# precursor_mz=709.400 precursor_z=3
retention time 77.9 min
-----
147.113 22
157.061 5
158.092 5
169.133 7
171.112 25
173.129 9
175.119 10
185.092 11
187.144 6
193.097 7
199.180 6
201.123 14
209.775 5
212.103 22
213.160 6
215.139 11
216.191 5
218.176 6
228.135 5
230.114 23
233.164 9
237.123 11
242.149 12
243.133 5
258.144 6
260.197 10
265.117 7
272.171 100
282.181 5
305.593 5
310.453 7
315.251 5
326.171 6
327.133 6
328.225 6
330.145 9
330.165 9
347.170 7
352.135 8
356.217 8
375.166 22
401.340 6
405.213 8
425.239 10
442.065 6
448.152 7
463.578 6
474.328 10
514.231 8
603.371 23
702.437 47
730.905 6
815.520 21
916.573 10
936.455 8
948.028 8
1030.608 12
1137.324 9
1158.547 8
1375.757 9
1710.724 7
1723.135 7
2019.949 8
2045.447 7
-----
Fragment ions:
- y(1), 147.11
- y(2), 260.20
- y(3)^2, 187.14
- y(4), 474.33
- y(5), 603.37
- y(6), 702.44
- y(7), 815.52
- y(8), 916.57
- y(9), 1030.61
- b(3), 230.11
- b(3)-H2O, 212.10
- b(4)-H2O, 375.17
- internal-GIA, 242.15
- internal-AVS, 258.14
- internal-TLL, 328.23
- internal-VET, 330.17
- internal-YGIA, 405.21
Best candidate: GATYYGIAVSINTIVETLLK
Estimated probability: 99%
Modifications: none; Matched intensity: 37%; From protein: L-lactate dehydrogenase (ldh, A3DCA4)

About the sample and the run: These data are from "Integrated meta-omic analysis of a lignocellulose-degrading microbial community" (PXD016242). Digestion protease: trypsin. The spectra come from Q Exactive, and fragmentation was by HCD.